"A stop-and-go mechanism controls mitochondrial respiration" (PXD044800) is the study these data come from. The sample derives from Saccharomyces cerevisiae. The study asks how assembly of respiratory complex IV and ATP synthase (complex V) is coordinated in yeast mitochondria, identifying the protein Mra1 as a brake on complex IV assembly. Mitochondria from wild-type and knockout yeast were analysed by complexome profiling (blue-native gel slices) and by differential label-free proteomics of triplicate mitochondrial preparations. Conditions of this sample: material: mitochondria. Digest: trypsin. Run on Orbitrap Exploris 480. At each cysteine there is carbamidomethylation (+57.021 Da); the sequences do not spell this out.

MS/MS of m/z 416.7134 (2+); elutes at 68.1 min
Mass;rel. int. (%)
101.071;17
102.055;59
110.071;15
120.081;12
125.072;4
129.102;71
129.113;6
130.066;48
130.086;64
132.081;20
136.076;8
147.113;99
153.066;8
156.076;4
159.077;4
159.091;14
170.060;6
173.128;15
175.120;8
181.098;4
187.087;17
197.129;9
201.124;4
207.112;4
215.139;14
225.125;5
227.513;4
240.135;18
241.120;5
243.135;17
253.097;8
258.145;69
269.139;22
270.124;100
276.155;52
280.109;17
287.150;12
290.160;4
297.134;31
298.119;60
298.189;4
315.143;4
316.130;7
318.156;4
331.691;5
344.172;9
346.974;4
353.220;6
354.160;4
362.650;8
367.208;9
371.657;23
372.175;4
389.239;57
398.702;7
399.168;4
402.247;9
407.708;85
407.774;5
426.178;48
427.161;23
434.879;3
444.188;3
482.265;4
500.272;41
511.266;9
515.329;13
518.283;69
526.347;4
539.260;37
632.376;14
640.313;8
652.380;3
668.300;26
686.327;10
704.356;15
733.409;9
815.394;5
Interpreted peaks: 102.06 is immonium E | 129.10 is y1-H2O | 130.09 is y1-NH3 | 147.11 is y1 | 159.09 is immonium W | 215.14 is int EL-CO | 225.13 is int EL-H2O | 243.14 is int EL | 258.15 is y2-H2O | 276.16 is y2 | 287.15 is a3 | 297.13 is b3-H2O | 315.14 is b3 | 372.18 is int ELE | 389.24 is y3 | 407.71 is precursor-H2O++ | 426.18 is b4-H2O | 444.19 is b4 | 500.27 is y4-H2O | 518.28 is y4 | 539.26 is b5-H2O | 668.30 is b6-H2O
Leading candidate: AWGELEK
Probability: 80%
Alternatives: another sequence or form (prob. 20%)